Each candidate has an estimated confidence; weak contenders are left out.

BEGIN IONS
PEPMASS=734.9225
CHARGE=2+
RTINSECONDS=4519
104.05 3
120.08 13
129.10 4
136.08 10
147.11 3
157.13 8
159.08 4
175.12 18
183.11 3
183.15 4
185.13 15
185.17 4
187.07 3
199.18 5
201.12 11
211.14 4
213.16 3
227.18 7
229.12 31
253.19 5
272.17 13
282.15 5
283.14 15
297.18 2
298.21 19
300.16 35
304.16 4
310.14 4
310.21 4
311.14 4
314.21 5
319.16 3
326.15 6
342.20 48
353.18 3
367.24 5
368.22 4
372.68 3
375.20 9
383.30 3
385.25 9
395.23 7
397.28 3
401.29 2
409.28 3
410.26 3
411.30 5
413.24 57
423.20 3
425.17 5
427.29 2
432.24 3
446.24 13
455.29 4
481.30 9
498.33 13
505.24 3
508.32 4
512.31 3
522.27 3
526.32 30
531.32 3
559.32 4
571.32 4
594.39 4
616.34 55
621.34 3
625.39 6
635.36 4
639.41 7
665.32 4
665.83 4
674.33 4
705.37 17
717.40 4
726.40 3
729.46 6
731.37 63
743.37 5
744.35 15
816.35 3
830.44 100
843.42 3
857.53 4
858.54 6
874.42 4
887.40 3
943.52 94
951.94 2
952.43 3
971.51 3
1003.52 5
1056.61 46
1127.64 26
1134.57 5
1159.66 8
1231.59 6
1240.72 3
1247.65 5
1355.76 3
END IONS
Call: LDLALLVDGLAAER
Chance of being right: 99%
Modifications: none; Chemical formula: C65H113N17O21; Calculated monoisotopic mass: 1467.8297 Da; Precursor mass error: +0.5 ppm; Explained intensity: 70%; Taxon: Photorhabdus laumondii
Fragment annotation: 830.44 -> y(8), 943.52 -> y(9), 731.37 -> y(7), 413.24 -> b(4), 616.34 -> y(6), 342.20 -> b(3), 1056.61 -> y(10), 300.16 -> internal DLA, 229.12 -> b(2), 526.32 -> b(5), 1127.64 -> y(11), 298.21 -> internal LAL, 175.12 -> y(1), 185.13 -> internal LA, 498.33 -> a(5), 446.24 -> y(4), 201.12 -> a(2), 375.20 -> y(3), 385.25 -> a(4), 157.13 -> internal LA-CO, 227.18 -> internal LL, 639.41 -> b(6), 395.23 -> b(4)-H2O, 314.21 -> a(3), 199.18 -> internal LL-CO, 411.30 -> internal LALL, 304.16 -> y(2), 508.32 -> b(5)-H2O, 185.17 -> internal LV-CO, 559.32 -> y(5), 1355.76 -> y(13), 213.16 -> internal LV, 397.28 -> internal ALLV, 1240.72 -> y(12)

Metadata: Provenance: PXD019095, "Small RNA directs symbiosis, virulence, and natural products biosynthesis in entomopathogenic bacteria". Sample organism: Photorhabdus laumondii. The peptides come from proteins digested with trypsin. The data come from Q Exactive.